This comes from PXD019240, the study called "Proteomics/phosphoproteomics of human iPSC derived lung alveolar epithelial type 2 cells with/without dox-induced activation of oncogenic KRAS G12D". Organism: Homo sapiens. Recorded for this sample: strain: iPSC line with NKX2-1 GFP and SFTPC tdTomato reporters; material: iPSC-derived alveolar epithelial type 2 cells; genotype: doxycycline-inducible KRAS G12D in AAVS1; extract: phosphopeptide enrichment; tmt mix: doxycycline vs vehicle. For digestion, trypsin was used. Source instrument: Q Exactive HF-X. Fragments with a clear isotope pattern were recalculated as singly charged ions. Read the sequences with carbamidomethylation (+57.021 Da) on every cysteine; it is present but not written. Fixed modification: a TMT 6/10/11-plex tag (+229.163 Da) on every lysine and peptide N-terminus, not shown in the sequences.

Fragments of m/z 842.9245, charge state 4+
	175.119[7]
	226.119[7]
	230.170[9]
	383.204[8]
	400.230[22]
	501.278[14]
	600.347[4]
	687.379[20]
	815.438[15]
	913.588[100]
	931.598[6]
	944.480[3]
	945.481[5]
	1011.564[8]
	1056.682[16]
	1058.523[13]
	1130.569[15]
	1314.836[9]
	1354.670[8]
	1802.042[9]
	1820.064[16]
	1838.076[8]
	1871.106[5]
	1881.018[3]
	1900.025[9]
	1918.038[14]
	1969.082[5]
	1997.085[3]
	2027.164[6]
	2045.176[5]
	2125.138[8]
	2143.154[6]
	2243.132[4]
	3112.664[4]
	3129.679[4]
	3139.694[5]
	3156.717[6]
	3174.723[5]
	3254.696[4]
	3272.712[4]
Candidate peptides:
#1 VKSGT(ph)PPRQGSITS(ph)PQANEQSVTPQR	45%
#2 VKSGT(ph)PPRQGS(ph)ITSPQANEQSVTPQR	10%
#3 VKS(ph)GTPPRQGSITS(ph)PQANEQSVTPQR	10%
#4 VKSGTPPRQGS(ph)ITS(ph)PQANEQSVTPQR	10%
Marked peaks under the best match:
y1 175.119
int(PQ) 226.119
cleaved tag 230.170
y3-NH3 383.204
y3 400.230
y4 501.278
y5 600.347
y6 687.379
y7 815.438
b5-H3PO4 913.588
y8 944.480
b5 1011.564
y9 1058.523
y21-H3PO4++ 1130.569
y12 1354.670